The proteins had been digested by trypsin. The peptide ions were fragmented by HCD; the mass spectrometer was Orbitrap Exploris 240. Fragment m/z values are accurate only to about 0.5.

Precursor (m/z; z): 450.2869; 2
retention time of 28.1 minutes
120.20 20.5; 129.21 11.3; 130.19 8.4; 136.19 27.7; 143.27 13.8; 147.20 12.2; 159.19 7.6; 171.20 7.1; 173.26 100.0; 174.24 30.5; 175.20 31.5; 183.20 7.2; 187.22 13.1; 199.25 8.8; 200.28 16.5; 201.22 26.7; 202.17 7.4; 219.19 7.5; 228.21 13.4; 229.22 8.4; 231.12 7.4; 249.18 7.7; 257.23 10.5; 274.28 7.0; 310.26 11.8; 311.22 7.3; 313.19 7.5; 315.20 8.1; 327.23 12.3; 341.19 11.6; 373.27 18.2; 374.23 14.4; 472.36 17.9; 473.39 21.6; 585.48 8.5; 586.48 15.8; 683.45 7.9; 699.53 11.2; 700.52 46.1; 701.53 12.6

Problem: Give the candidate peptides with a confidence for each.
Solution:
1) SLNLVVVR: 99%

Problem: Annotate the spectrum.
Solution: a2 = 173.26, y1 = 175.20, b2-18 = 183.20, b2 = 201.22, y2-17 = 257.23, y2 = 274.28, b3 = 315.20, y3 = 373.27, y4 = 472.36, y5 = 585.48, y6 = 699.53

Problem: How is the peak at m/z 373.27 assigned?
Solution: The ion y3 gives the peak at m/z 373.27; it corresponds to the last 3 residues (VVR), charge 1+.

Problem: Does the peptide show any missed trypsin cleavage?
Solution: No.

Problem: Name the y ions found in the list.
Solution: y1, y2, y3, y4, y5 and y6.